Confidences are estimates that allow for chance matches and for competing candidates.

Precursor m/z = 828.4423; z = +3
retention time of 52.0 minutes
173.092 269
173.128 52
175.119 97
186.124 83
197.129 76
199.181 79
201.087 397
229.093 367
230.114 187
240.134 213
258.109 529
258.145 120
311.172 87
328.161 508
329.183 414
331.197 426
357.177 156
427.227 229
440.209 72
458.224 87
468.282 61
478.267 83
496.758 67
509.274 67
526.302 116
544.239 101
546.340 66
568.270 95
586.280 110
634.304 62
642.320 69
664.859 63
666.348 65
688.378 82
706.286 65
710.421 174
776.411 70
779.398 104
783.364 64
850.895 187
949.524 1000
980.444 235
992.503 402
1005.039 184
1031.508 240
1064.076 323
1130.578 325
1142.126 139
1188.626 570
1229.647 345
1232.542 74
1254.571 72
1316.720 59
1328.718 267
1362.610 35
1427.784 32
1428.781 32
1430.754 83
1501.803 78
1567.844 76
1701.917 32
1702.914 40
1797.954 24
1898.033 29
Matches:
  AEGVTQPVSLANKPVPTQSTFPSK (near certain)
Elemental formula: C110H179N29O36
Calculated mass: 2482.3068 Da
Mass error: -0.7 ppm
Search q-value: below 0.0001
Neutral mass: 2482.305 Da
Matched peaks: a2 173.092 | internal PV 197.129 | b2 201.087 | a3 230.114 | internal GVT-H2O 240.134 | b3 258.109 | internal GVT 258.145 | a4 329.183 | y3 331.197 | b4 357.177 | b5-H2O 440.209 | b5 458.224 | internal PVSLA 468.282 | y4 478.267 | y9^2+ 496.758 | b6-H2O 568.270 | b6 586.280 | y6 666.348 | y18^2+ 949.524 | y9 992.503 | y19-NH3^2+ 1005.039 | y20^2+ 1064.076 | y22^2+ 1142.126 | y11 1188.626 | y12 1316.720 | y13 1430.754 | y14 1501.803 | y16 1701.917 | y16 13C 1702.914 | y18 1898.033

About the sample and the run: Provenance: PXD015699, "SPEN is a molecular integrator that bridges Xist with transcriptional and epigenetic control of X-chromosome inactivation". The sample under study is from Mus musculus. Conditions of this sample: material: nuclear extract; extract: GFP-trap immunoprecipitate. enzyme=trypsin. Instrument and fragmentation method: Q Exactive HF-X, HCD.